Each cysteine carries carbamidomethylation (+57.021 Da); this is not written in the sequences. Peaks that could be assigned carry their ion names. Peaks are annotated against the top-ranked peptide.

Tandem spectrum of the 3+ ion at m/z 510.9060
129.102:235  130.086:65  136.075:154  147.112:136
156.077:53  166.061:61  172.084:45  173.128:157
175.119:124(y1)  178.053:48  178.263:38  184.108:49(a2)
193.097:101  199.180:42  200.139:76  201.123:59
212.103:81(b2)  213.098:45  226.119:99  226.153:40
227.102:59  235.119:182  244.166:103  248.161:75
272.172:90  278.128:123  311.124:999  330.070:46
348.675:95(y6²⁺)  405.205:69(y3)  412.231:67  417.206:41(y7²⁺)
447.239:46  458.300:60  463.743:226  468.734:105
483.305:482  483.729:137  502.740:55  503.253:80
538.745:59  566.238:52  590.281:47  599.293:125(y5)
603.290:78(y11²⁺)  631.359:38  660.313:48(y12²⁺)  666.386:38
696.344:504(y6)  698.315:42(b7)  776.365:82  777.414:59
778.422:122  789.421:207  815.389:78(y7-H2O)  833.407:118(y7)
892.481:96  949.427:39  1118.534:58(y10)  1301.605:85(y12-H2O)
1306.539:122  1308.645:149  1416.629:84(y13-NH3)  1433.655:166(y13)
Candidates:
1. PNNSGIDHPGHTER (prob. 99%)
Elemental formula: C62H95N23O23; Backbone bonds with an ion: 9 of 13; Protein: Leucine zipper protein 4 (Luzp4, L7N278); Residues: 216-229; Cleavage: one end was not made by the enzyme

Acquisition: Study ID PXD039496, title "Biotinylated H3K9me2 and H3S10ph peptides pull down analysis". Taxon: Mus musculus. Mouse spermatogonial stem cells were differentiated in vitro for 48 h by co-culture with testicular somatic cells, and lysates were used for pull-down with biotinylated histone H3 peptides. Unmodified H3, H3K9me2 and H3S10ph peptide baits (three replicates each) were compared to identify modification-specific binding proteins. Recorded for this sample: strain: EGFP-SSC cell line; material: spermatogonial stem cell lysate; treatment: H3S10ph peptide bait; time: 48 h differentiation co-culture; extract: biotin-streptavidin peptide pull-down, on-bead digest. The digest was prepared with trypsin. The experiment used Orbitrap Fusion Lumos as its mass spectrometer. Charge deconvolution was applied to those fragments whose charge was readable.